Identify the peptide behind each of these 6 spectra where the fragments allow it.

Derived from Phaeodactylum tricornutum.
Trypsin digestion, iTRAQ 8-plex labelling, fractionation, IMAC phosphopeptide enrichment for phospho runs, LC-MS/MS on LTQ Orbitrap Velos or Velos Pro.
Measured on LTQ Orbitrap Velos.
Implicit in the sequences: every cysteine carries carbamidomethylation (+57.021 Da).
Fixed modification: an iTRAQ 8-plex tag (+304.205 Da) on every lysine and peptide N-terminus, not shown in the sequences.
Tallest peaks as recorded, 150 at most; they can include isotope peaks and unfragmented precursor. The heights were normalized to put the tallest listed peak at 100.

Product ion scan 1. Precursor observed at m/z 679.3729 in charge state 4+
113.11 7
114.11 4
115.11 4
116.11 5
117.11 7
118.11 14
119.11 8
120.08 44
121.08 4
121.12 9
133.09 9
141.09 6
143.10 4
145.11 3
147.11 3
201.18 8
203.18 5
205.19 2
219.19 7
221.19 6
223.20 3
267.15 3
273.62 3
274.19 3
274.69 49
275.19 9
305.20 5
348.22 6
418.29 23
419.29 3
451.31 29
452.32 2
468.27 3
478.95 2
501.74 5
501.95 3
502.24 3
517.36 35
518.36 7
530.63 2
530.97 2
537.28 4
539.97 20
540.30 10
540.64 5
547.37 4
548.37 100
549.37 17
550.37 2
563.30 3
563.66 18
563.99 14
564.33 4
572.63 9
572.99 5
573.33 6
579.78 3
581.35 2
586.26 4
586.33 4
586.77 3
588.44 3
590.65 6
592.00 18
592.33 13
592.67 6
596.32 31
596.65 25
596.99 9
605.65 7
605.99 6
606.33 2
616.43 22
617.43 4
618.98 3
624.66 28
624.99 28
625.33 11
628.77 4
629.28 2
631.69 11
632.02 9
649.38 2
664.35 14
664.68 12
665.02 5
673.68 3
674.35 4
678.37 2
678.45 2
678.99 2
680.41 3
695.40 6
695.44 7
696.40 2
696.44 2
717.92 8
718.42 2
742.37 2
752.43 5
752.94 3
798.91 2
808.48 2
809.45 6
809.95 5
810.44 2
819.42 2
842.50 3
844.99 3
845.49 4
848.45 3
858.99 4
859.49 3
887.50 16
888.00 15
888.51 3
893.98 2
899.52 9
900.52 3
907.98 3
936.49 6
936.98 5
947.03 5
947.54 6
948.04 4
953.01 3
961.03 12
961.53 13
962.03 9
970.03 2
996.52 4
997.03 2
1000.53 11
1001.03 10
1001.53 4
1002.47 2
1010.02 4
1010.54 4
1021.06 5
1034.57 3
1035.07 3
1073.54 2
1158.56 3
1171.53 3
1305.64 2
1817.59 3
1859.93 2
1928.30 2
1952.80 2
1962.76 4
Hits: unassigned

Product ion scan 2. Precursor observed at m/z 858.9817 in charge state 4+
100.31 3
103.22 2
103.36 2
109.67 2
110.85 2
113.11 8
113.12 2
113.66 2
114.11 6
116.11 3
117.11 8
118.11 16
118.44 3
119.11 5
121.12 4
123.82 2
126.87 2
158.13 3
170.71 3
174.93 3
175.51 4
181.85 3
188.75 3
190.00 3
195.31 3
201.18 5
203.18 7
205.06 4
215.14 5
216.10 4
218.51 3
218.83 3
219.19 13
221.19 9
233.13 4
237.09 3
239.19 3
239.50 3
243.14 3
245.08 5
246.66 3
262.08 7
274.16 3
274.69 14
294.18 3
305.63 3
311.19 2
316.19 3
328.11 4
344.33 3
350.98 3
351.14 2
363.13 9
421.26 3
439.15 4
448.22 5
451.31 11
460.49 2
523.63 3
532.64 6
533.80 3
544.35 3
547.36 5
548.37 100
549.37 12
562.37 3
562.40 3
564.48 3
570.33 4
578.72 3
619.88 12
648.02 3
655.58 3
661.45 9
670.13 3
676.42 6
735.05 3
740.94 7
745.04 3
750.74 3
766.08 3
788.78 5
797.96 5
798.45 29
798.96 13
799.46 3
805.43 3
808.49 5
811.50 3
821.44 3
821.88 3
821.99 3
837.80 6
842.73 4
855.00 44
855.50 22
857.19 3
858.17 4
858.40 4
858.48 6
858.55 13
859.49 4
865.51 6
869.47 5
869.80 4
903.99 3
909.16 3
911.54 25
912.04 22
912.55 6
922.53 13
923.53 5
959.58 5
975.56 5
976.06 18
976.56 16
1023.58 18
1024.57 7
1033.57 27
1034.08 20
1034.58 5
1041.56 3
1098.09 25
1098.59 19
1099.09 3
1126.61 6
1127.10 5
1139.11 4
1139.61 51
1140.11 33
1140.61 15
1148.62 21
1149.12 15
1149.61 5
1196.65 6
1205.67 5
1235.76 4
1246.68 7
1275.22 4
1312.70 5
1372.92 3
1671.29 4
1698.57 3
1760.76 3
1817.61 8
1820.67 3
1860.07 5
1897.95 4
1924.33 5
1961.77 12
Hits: {"SLSVKDIEDLIEDETITGGM[+15.9949]IPK isolated at M+1": "99%"}
Molecular formula: C129[13C]21H255N34[15N]3O50S
Annotation: y1 = 451.31, y2 = 548.37, y2(2+) = 274.69, y3 = 661.45, y5 = 865.51, y6 = 922.53, y7 = 1023.58, b5(2+) = 562.37, b6(2+) = 619.88, b7(2+) = 676.42, b8(2+) = 740.94, b9(2+) = 798.45, b10(2+) = 855.00, b11(2+) = 911.54, b12(2+) = 976.06, b13(2+) = 1033.57, b14(2+) = 1098.09, b15(2+) = 1148.62, b19(2+) = 1312.70, y7-CH4SO = 959.58, b15-H2O(2+) = 1139.61, b16-NH3(2+) = 1196.65, b17-H2O(2+) = 1246.68, p-CH4SO(4+) = 842.73, int. GM[+15.9949] = 205.06, int. TI = 215.14, int. TGG = 216.10, int. IE = 243.14, int. ED = 245.08, int. GGM[+15.9949] = 262.08, int. TIT = 316.19, int. TGGM[+15.9949] = 363.13, reporter = 113.11, reporter = 114.11, reporter = 116.11, reporter = 117.11, reporter = 118.11, reporter = 119.11, reporter = 121.12, y2 isotope = 549.37, b9(2+) isotope = 798.96, b9(2+) 2nd isotope = 799.46, b10(2+) isotope = 855.50, b11(2+) isotope = 912.04, b11(2+) 2nd isotope = 912.55, y6 isotope = 923.53, b12(2+) isotope = 976.56, y7 isotope = 1024.57, b13(2+) isotope = 1034.08, b13(2+) 2nd isotope = 1034.58, b14(2+) isotope = 1098.59, b14(2+) 2nd isotope = 1099.09, b15-H2O(2+) isotope = 1140.11, b15-H2O(2+) 2nd isotope = 1140.61, b15(2+) isotope = 1149.12, b15(2+) 2nd isotope = 1149.61

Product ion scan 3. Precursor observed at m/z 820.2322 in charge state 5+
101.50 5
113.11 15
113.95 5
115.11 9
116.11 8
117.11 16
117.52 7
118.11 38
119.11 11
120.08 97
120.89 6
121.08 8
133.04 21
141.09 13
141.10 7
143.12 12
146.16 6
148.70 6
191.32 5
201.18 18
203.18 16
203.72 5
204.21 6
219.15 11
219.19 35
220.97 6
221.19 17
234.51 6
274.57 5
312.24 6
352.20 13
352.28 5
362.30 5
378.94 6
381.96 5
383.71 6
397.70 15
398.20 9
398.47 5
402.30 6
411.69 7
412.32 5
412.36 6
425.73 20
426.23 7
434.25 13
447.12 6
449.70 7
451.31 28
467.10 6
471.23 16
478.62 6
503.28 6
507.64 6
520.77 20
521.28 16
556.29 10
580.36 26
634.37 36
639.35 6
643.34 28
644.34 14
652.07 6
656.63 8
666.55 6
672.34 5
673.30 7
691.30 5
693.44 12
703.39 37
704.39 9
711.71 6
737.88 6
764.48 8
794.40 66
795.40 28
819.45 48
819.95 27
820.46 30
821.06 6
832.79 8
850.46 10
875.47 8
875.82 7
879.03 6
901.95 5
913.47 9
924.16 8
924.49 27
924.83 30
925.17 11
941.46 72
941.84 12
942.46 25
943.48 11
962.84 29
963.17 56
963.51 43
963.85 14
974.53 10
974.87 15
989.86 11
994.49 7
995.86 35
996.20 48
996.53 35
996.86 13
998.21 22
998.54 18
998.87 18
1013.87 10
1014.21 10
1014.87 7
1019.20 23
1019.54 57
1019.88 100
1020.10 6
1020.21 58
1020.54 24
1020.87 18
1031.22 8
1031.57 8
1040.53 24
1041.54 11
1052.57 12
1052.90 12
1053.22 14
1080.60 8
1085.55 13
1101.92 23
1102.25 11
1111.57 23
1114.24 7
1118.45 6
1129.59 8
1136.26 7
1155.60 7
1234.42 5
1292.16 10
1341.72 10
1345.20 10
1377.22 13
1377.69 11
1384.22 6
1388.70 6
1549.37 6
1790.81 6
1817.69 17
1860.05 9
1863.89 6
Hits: {"ESLCFVAVDFEEEM[+15.9949]KKASESSALEK isolated at M+1": "99%"}
Molecular formula: C151[13C]28H291N41[15N]4O58S2
Annotation: y1 = 451.31, y2 = 580.36, y3 = 693.44, y4 = 764.48, y15(3+) = 875.47, y16(3+) = 924.49, y17(3+) = 962.84, y18(3+) = 995.86, y19(3+) = 1019.54, y20(3+) = 1052.57, b1 = 434.25, b2 = 521.28, b3 = 634.37, b4 = 794.40, b5 = 941.46, b6 = 1040.53, b7 = 1111.57, b2-H2O = 503.28, a5 = 913.47, imm C(cam) = 133.04, reporter = 113.11, reporter = 115.11, reporter = 116.11, reporter = 117.11, reporter = 118.11, reporter = 119.11, b4 isotope = 795.40, y15(3+) isotope = 875.82, y16(3+) isotope = 924.83, y16(3+) 2nd isotope = 925.17, b5 isotope = 942.46, b5 2nd isotope = 943.48, y17(3+) isotope = 963.17, y17(3+) 2nd isotope = 963.51, y17(3+) 3rd isotope = 963.85, y18(3+) isotope = 996.20, y18(3+) 2nd isotope = 996.53, y18(3+) 3rd isotope = 996.86, y19(3+) isotope = 1019.88, y19(3+) 2nd isotope = 1020.21, y19(3+) 3rd isotope = 1020.54, b6 isotope = 1041.54, y20(3+) isotope = 1052.90, y20(3+) 2nd isotope = 1053.22

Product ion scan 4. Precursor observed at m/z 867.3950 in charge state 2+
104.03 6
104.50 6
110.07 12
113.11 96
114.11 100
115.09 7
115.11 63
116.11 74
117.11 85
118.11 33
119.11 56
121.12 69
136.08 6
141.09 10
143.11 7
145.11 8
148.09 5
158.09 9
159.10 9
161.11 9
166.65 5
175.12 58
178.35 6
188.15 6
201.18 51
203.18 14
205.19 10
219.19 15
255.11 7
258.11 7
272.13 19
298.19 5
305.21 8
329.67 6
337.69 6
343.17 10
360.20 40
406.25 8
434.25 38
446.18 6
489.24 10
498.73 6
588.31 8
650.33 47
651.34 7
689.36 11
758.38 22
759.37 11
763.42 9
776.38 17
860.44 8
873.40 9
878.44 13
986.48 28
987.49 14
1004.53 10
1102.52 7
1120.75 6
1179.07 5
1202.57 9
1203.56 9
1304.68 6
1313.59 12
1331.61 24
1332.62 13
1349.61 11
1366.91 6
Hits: {"ETDIDS[+79.9663]TVEANR": "85%", "ETDIDST[+79.9663]VEANR": "10%"}
The site of the modification is ambiguous.
Molecular formula: C60[13C]7H113N19[15N]O31P
Annotation (first sequence): y1 = 175.12, y3 = 360.20, y4 = 489.24, y5 = 588.31, y6 = 689.36, b1 = 434.25, b3 = 650.33, b4 = 763.42, b5 = 878.44, y1-NH3 = 158.09, y2-NH3 = 272.13, y3-NH3 = 343.17, y7-H3PO4 = 758.38, y8-H3PO4 = 873.40, y9-H3PO4 = 986.48, y11-H3PO4 = 1202.57, cleaved tag = 305.21, reporter = 113.11, reporter = 114.11, reporter = 115.11, reporter = 116.11, reporter = 117.11, reporter = 118.11, reporter = 119.11, reporter = 121.12, y7-H3PO4 isotope = 759.37, y9-H3PO4 isotope = 987.49, y11-H3PO4 isotope = 1203.56

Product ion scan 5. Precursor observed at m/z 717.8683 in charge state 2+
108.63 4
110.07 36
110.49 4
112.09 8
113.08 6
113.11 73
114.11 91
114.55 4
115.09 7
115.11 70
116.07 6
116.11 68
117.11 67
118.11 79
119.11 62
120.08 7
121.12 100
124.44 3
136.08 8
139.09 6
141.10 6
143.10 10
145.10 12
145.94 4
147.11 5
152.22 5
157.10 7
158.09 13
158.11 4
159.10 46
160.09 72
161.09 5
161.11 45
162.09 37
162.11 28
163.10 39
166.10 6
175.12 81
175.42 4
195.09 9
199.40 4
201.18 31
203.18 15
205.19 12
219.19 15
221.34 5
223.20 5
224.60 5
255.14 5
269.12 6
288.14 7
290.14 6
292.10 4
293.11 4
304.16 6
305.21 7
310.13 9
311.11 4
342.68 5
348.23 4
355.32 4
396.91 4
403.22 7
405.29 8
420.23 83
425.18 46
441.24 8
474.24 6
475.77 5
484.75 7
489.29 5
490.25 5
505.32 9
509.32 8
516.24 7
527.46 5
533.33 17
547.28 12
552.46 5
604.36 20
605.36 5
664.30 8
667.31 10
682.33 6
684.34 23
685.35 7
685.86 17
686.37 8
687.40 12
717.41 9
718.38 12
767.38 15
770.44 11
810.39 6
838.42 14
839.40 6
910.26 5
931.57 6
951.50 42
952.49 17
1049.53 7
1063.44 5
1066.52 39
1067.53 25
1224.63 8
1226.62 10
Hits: {"DLAM[+15.9949]HGSVER": "99%"}
Molecular formula: C52[13C]7H99N18[15N]O20S
Annotation: y1 = 175.12, y2 = 304.16, y3 = 403.22, y4 = 490.25, y5 = 547.28, y6 = 684.34, y6(2+) = 342.68, b1 = 420.23, b2 = 533.33, b3 = 604.36, y1-NH3 = 158.09, y6-NH3 = 667.31, y7-CH4SO = 767.38, y8-CH4SO = 838.42, y9-CH4SO = 951.50, b4-CH4SO = 687.40, a2 = 505.32, p-CH4SO(2+) = 685.86, imm H = 110.07, imm R-NH3 = 112.09, cleaved tag = 305.21, reporter = 113.11, reporter = 114.11, reporter = 115.11, reporter = 116.11, reporter = 117.11, reporter = 118.11, reporter = 119.11, reporter = 121.12, b3 isotope = 605.36, p-CH4SO(2+) isotope = 686.37, y9-CH4SO isotope = 952.49

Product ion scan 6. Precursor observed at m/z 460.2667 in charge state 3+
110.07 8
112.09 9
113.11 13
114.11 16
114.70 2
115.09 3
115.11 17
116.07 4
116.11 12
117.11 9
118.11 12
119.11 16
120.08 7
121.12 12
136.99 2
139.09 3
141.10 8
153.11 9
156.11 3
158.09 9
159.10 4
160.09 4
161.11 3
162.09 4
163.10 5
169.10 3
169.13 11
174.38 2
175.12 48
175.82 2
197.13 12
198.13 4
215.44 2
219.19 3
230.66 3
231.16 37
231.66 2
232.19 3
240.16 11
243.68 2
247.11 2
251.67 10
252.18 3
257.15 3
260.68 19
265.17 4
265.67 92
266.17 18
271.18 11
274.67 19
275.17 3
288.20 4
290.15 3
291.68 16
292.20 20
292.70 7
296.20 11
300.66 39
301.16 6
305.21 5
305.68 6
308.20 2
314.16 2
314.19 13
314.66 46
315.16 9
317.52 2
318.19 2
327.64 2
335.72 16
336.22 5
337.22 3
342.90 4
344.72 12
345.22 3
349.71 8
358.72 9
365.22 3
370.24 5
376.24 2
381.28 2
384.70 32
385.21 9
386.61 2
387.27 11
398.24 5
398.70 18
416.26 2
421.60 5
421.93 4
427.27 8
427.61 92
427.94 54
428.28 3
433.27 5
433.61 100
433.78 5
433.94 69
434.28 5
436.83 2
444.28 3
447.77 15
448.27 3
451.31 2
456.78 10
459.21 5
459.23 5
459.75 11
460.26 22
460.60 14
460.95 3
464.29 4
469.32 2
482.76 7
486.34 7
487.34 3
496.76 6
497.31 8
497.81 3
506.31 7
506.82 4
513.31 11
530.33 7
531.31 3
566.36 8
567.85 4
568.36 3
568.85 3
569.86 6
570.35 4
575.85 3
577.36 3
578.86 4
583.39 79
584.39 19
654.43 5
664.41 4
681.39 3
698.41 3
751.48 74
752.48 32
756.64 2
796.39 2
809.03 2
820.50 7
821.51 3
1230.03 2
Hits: {"RS[+79.9663]PAPVVLR": "99%"}
Molecular formula: C51[13C]7H104N18[15N]O17P
Annotation: y1 = 175.12, y2 = 288.20, y3 = 387.27, y4 = 486.34, y4(2+) = 243.68, y5 = 583.39, y5(2+) = 292.20, y6 = 654.43, y7 = 751.48, y7(2+) = 376.24, b1(2+) = 231.16, b2(2+) = 314.66, b4 = 796.39, b4(2+) = 398.70, b6(2+) = 496.76, y1-NH3 = 158.09, y2-NH3 = 271.18, y3-NH3 = 370.24, y5-NH3 = 566.36, y8-H3PO4 = 820.50, b2-H3PO4 = 530.33, b2-H3PO4(2+) = 265.67, b3-H3PO4(2+) = 314.19, b4-H3PO4 = 698.41, b4-H3PO4(2+) = 349.71, b5-H3PO4(2+) = 398.24, b6-H3PO4(2+) = 447.77, b7-H3PO4(2+) = 497.31, p-H3PO4(3+) = 427.61, p(3+) = 460.26, int. PA-CO = 141.10, int. PA = 169.10, int. PV-CO = 169.13, int. PV = 197.13, int. PVV = 296.20, int. PAPV = 365.22, int. PAPVV = 464.29, imm R-NH3 = 112.09, cleaved tag = 305.21, reporter = 113.11, reporter = 114.11, reporter = 115.11, reporter = 116.11, reporter = 117.11, reporter = 118.11, reporter = 119.11, reporter = 121.12, int. PV isotope = 198.13, b1(2+) isotope = 231.66, b2-H3PO4(2+) isotope = 266.17, y5(2+) isotope = 292.70, b2(2+) isotope = 315.16, p-H3PO4(3+) isotope = 427.94, p-H3PO4(3+) 2nd isotope = 428.28, b6-H3PO4(2+) isotope = 448.27, p(3+) isotope = 460.60, y4 isotope = 487.34, b7-H3PO4(2+) isotope = 497.81, y5 isotope = 584.39, y7 isotope = 752.48, y8-H3PO4 isotope = 821.51